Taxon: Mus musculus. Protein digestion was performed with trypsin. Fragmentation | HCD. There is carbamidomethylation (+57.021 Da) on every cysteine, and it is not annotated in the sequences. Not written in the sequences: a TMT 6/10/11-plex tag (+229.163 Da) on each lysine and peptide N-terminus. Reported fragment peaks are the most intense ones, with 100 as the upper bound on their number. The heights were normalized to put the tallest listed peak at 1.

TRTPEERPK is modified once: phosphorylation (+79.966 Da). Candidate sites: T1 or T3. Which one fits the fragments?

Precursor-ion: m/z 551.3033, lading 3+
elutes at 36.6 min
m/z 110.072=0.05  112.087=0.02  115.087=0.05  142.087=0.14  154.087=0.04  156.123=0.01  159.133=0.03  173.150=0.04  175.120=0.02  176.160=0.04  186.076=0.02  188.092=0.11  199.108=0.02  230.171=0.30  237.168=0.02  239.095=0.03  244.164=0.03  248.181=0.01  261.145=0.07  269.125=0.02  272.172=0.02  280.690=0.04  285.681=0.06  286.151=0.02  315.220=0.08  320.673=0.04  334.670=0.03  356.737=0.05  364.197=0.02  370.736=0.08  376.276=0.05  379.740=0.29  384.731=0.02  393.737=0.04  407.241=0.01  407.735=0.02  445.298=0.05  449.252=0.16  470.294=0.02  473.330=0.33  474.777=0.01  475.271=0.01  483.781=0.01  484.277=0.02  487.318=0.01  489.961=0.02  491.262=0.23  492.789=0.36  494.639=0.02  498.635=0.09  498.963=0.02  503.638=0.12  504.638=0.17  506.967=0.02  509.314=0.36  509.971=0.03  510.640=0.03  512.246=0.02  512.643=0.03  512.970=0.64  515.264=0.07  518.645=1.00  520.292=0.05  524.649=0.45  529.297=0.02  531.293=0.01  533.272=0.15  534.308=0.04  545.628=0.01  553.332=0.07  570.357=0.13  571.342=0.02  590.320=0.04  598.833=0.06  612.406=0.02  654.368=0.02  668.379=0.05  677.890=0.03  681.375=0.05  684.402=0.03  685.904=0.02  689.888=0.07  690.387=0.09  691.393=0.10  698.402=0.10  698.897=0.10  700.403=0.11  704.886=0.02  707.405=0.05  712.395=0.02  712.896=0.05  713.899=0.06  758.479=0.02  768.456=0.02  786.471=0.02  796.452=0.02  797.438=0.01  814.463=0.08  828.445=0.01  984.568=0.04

A fit to b2^2 at 244.164 and b2 at 487.318 is obtained with T3 and not with T1. The peptide is TRT(ph)PEERPK; the site is T3.

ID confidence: near certain
Peak assignments:
518.65  precursor-98^3
492.79  y6^2
473.33  y2
230.17  whole tag
379.74  y4^2
570.36  b3-98
315.22  y3^2
370.74  y4-18^2
285.68  b3-98^2
376.28  y1
984.57  y6
534.31  y7-98^2
244.16  b2^2
334.67  b3^2
612.41  y3-17
758.48  y4
796.45  b5-98
512.25  b6^2
237.17  y2^2
112.09  immonium R-17
470.29  b2-17
484.28  y6-17^2
545.63  precursor-17^3
487.32  b2
483.78  y6-18^2